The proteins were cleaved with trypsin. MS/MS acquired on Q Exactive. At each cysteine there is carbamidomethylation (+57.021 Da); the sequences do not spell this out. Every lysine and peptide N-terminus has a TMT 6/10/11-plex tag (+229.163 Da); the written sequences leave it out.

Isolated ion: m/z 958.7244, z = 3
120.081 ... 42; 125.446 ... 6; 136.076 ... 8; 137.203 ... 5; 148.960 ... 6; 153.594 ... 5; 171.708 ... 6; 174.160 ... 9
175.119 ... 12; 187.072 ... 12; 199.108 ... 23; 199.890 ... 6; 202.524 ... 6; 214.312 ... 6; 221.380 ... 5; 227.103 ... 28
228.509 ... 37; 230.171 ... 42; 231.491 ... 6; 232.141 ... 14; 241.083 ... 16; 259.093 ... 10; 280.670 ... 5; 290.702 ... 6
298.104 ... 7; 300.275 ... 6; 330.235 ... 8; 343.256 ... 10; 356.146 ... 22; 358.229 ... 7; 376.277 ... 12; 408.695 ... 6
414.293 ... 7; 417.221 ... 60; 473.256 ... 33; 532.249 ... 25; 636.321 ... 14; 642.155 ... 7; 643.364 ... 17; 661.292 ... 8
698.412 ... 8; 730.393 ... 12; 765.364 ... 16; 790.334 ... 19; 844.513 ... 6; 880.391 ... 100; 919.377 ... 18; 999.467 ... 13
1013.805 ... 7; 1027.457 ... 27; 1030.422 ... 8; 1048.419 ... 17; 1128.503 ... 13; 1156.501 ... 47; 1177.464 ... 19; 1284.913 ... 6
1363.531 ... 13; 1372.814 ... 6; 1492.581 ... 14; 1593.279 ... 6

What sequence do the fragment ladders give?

The precursor has m/z 958.7244 and charge 3+, which gives a neutral mass of 2873.151 Da.

Beginning at water plus a proton (19.018), read the y ions from the C-terminus:
y1 175.119: +156.101 = R
y2 232.141: +57.022 = G
y4 417.221: +185.080 = possibly A + N, or G + Q
y5 532.249: +115.028 = D
y6 661.292: +129.043 = E
y7 790.334: +129.042 = E
y8 919.377: +129.043 = E
y9 1048.419: +129.042 = E
y10 1177.464: +129.045 = E
y 1363.531: +186.067 = possibly W, or A + D, or E + G
y 1492.581: +129.050 = E
Interval from the last y ion to the full peptide (MH+): 1381.58 = a gap that this step does not resolve

b ions read from the N-terminal end; the starting point is a proton (1.007):
b1 358.229: +357.222 = Q with the terminal +229.16
b2 473.256: +115.027 = D
b3 636.321: +163.065 = Y
b4 765.364: +129.043 = E
b5 880.391: +115.027 = D
b6 1027.457: +147.066 = F
b7 1156.501: +129.044 = E

Given the precursor mass, the b ion at 1156.501 and the y ion at 1492.581 break bonds that are 226.08 apart: possibly E + P

The steps fix QDYEDFE{226.08}E{186.067}EEEEED{185.080}GR, where a mass stands for residues that they leave open.

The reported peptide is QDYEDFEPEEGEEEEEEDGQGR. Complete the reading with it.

PE accounts for the 226.08 gap (calc. 226.095).
GE accounts for the 186.067 gap (calc. 186.064).
GQ accounts for the 185.080 gap (calc. 185.080).
Peptide mass: 2873.147 Da (calculated).

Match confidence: 99%
Peak annotations: 175.12 y1 | 232.14 y2 | 417.22 y4 | 532.25 y5 | 661.29 y6 | 790.33 y7 | 919.38 y8 | 1048.42 y9 | 1177.46 y10 | 1363.53 y12 | 1492.58 y13 | 358.23 b1 | 473.26 b2 | 636.32 b3 | 765.36 b4 | 880.39 b5 | 1027.46 b6 | 1156.50 b7 | 330.24 a1 | 999.47 a6 | 1128.50 a7 | 187.07 int. EG | 199.11 int. EP-CO | 227.10 int. EP | 241.08 int. EE-H2O | 259.09 int. EE | 356.15 int. EPE | 120.08 imm F | 136.08 imm Y | 230.17 cleaved tag